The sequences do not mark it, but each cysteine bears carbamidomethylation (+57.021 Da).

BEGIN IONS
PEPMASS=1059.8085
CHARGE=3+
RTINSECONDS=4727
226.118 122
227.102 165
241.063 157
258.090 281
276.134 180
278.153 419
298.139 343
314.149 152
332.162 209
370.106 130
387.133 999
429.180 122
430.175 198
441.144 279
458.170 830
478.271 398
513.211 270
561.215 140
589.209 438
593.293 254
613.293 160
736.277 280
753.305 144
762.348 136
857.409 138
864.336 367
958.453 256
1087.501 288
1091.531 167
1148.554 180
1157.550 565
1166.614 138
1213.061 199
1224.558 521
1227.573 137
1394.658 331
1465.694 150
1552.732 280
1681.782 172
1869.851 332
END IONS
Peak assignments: [(278.153, "y2"), (478.271, "y4"), (593.293, "y5"), (857.409, "y7"), (958.453, "y8"), (1087.501, "y9"), (1224.558, "y10"), (1394.658, "y12"), (1465.694, "y13"), (1552.732, "y14"), (1681.782, "y15"), (1869.851, "y17"), (1157.550, "y21++"), (258.090, "b2"), (387.133, "b3"), (458.170, "b4"), (589.209, "b5"), (736.277, "b6"), (864.336, "b7"), (1213.061, "y22-NH3++"), (430.175, "a4"), (561.215, "a5"), (226.118, "int(QP)"), (227.102, "int(PE)"), (276.134, "int(FQ)"), (298.139, "int(PEA)"), (314.149, "int(PSF-H2O)"), (332.162, "int(PSF)"), (429.180, "int(PEAM)")]
Peptide: CPEAMFQPSFLGMESAGIHETTYN(+0.98)SIMK [secure]
Mods: deamidation on N24
Mass error: +2.3 ppm
Backbone bonds with an ion: 18 of 27
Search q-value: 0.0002
Measured neutral mass: 3176.404 Da

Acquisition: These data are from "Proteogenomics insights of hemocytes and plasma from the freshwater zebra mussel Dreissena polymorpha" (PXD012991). Species sampled: Dreissena polymorpha. Digestion enzyme: trypsin. The peptides were measured on Q Exactive.